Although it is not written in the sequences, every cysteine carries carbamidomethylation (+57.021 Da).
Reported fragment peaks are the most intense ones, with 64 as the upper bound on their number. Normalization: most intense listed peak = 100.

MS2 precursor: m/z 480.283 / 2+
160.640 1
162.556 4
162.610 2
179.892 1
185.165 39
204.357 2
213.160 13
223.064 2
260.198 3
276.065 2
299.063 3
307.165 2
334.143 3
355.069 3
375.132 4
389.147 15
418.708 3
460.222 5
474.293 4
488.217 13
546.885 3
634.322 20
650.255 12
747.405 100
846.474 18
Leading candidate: LVLCDVLK (confidence 80%); or LVLCEVVK (confidence 15%)
Different peptides fit this precursor.
Neutral mass: 958.551 Da
Marked peaks for the leading candidate:
a(2) 185.17
b(2) 213.16
y(2) 260.20
internal CD 276.07
internal CDV 375.13
internal LCD 389.15
y(4) 474.29
internal VLCD 488.22
y(5) 634.32
y(6) 747.41
y(7) 846.47

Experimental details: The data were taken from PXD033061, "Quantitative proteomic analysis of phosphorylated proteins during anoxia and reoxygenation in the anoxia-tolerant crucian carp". Origin (species): Carassius carassius. Sample conditions: material: brain; extract: phosphopeptides (TiO2 enrichment). The enzyme used for digestion was trypsin. The instrument in this experiment was Q Exactive.